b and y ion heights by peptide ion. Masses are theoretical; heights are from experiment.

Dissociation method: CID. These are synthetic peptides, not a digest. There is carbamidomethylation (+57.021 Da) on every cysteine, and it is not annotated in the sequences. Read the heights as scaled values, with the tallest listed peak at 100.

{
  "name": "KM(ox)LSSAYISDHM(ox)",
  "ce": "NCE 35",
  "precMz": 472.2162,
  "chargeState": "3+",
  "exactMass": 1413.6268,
  "peaks": [[910.470, 2, "b8"], [797.386, 46, "b7"], [781.319, 6, "y6"], [643.773, 22, "y11^2"], [634.323, 58, "b6"], [625.298, 27, "b11^2"], [618.255, 35, "y5"], [570.255, 16, "y10^2"], [563.286, 4, "b5"], [556.768, 2, "b10^2"], [513.714, 2, "y9^2"], [505.171, 100, "y4"], [499.255, 29, "b9^2"], [476.254, 1, "b4"], [455.739, 68, "b8^2"], [426.681, 5, "y7^2"], [418.139, 18, "y3"], [399.197, 30, "b7^2"], [391.163, 19, "y6^2"], [389.222, 3, "b3"], [317.665, 2, "b6^2"], [309.631, 30, "y5^2"], [303.112, 4, "y2"], [253.089, 3, "y4^2"], [166.053, 4, "y1"]]
}

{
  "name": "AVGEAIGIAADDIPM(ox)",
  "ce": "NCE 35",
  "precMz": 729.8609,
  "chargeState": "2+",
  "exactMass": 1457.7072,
  "peaks": [[1293.668, 10, "b14"], [1196.616, 100, "b13"], [1102.545, 3, "y11"], [1083.532, 4, "b12"], [1031.508, 5, "y10"], [968.505, 3, "b11"], [918.424, 18, "y9"], [861.402, 3, "y8"], [853.478, 13, "b10"], [782.441, 10, "b9"], [748.318, 60, "y7"], [711.404, 81, "b8"], [677.281, 11, "y6"], [606.244, 9, "y5"], [598.320, 6, "b7"], [541.298, 14, "b6"], [491.217, 1, "y4"], [428.214, 3, "b5"], [376.190, 2, "y3"], [357.177, 2, "b4"], [263.106, 66, "y2"]]
}

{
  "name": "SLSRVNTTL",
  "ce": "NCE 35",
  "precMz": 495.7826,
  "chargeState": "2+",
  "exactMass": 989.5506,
  "peaks": [[859.463, 49, "b8"], [790.442, 68, "y7"], [758.416, 59, "b7"], [703.410, 5, "y6"], [657.368, 37, "b6"], [547.309, 7, "y5"], [543.325, 24, "b5"], [448.240, 10, "y4"], [444.257, 12, "b4"], [430.235, 100, "b8^2"], [379.711, 3, "b7^2"], [334.197, 14, "y3"], [288.155, 2, "b3"], [272.166, 2, "b5^2"], [233.150, 36, "y2"], [201.123, 19, "b2"]]
}

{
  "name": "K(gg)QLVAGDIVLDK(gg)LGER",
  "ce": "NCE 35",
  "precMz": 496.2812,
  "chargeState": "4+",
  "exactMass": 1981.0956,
  "peaks": [[939.526, 2, "b8"], [831.432, 1, "y6"], [826.442, 9, "b7"], [811.467, 1, "b13^2"], [806.457, 8, "y14^2"], [754.925, 18, "b12^2"], [749.915, 18, "y13^2"], [716.405, 8, "y5"], [711.415, 3, "b6"], [700.381, 100, "y12^2"], [664.862, 71, "y11^2"], [654.393, 9, "b5"], [636.351, 19, "y10^2"], [633.856, 5, "b11^2"], [603.335, 3, "b15^3"], [583.356, 23, "b4"], [580.660, 10, "y15^3"], [578.838, 17, "y9^2"], [576.343, 7, "b10^2"], [560.321, 4, "b14^3"], [541.314, 8, "b13^3"], [537.974, 8, "y14^3"], [522.296, 71, "y8^2"], [519.801, 14, "b9^2"], [503.619, 4, "b12^3"], [484.288, 35, "b3"], [474.267, 10, "y4"], [472.762, 32, "y7^2"], [470.267, 27, "b8^2"], [467.256, 51, "y12^3"], [443.577, 10, "y11^3"], [424.570, 3, "y10^3"], [416.220, 8, "y6^2"], [413.725, 8, "b7^2"], [386.228, 6, "y9^3"], [371.204, 11, "b2"], [361.183, 20, "y3"], [358.706, 4, "y5^2"], [356.211, 5, "b6^2"], [348.533, 2, "y8^3"], [327.700, 13, "b5^2"], [315.510, 1, "y7^3"], [304.162, 3, "y2"], [292.182, 13, "b4^2"], [242.648, 5, "b3^2"], [186.106, 2, "b2^2"], [175.119, 2, "y1"]]
}

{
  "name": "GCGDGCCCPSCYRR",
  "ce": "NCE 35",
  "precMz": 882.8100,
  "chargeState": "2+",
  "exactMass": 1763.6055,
  "peaks": [[1590.501, 2, "b13"], [838.399, 2, "y6"], [774.284, 3, "y12^2"], [688.260, 100, "y10^2"]]
}

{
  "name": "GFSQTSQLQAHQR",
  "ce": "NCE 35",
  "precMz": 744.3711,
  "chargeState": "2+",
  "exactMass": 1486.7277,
  "peaks": [[1313.623, 26, "b12"], [1283.645, 3, "y11"], [1196.613, 7, "y10"], [1185.565, 40, "b11"], [1068.554, 60, "y9"], [1048.506, 15, "b10"], [977.469, 13, "b9"], [967.507, 91, "y8"], [880.475, 36, "y7"], [849.410, 16, "b8"], [752.416, 63, "y6"], [736.326, 100, "b7"], [715.860, 5, "y12^2"], [657.315, 3, "b12^2"], [642.326, 77, "y11^2"], [639.332, 78, "y5"], [608.267, 1, "b6"], [598.810, 17, "y10^2"], [593.286, 1, "b11^2"], [534.781, 9, "y9^2"], [521.235, 13, "b5"], [511.274, 91, "y4"], [484.257, 3, "y8^2"], [440.236, 61, "y3"], [420.188, 3, "b4"], [303.178, 26, "y2"], [292.129, 4, "b3"]]
}

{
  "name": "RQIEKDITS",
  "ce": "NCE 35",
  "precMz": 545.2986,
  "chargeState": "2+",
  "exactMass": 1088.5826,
  "peaks": [[933.489, 2, "y8"], [883.500, 41, "b7"], [770.416, 43, "b6"], [692.346, 2, "y6"], [655.389, 34, "b5"], [563.304, 7, "y5"], [527.294, 100, "b4"], [492.777, 47, "b8^2"], [467.248, 2, "y8^2"], [442.253, 89, "b7^2"], [403.219, 2, "y7^2"], [398.251, 27, "b3"], [385.711, 39, "b6^2"], [328.198, 4, "b5^2"], [320.182, 4, "y3"], [285.167, 6, "b2"], [207.098, 18, "y2"]]
}